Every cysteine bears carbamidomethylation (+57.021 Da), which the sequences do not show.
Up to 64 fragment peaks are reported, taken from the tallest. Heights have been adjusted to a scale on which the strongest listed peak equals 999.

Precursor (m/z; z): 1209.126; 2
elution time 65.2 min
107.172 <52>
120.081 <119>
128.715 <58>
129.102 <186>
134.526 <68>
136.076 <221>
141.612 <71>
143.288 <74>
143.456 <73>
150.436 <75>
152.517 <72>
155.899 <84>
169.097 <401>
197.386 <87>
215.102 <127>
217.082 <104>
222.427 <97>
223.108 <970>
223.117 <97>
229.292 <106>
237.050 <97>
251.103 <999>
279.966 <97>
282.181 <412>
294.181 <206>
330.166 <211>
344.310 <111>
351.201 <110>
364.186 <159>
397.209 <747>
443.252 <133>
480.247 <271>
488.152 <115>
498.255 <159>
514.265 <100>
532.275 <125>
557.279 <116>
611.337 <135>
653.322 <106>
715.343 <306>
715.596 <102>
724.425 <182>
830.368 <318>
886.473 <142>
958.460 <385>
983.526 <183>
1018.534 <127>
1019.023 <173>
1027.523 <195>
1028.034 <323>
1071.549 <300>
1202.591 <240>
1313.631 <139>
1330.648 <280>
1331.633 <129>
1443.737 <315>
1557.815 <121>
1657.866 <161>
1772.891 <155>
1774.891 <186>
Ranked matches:
  SYIPALDTLLQMIKDSNGYFK - confident
Theoretical neutral mass: 2416.2348 Da | Explained intensity: 70% | Bonds covered: 14 of 20 | Neutral mass: 2416.237 Da
Interpreted peaks:
294.181	y2
514.265	y4
715.343	y6
830.368	y7
958.460	y8
1071.549	y9
1202.591	y10
1330.648	y11
1443.737	y12
1657.866	y14
1772.891	y15
251.103	b2
364.186	b3
532.275	b5
129.102	y1-H2O
1313.631	y11-NH3
1018.534	y18-H2O^2
1019.023	y18-NH3^2
886.473	b16-H2O^2
223.108	a2
169.097	internal PA
217.082	internal DT
282.181	internal IPA
330.166	internal LDT
397.209	internal PALD
443.252	internal LDTL
498.255	internal PALDT
611.337	internal PALDTL
120.081	Imm-F
136.076	Imm-Y

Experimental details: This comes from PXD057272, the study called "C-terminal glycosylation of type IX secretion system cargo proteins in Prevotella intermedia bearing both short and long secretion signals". Species of origin: Prevotella intermedia ATCC 25611 = DSM 20706. Conditions of this sample: strain: ATCC 25611; medium: brain-heart infusion and tryptic soy broth with hemin, vitamin K and cysteine; time: 24 h growth. The proteins had been digested by trypsin. The mass spectrometer was Orbitrap Fusion Lumos.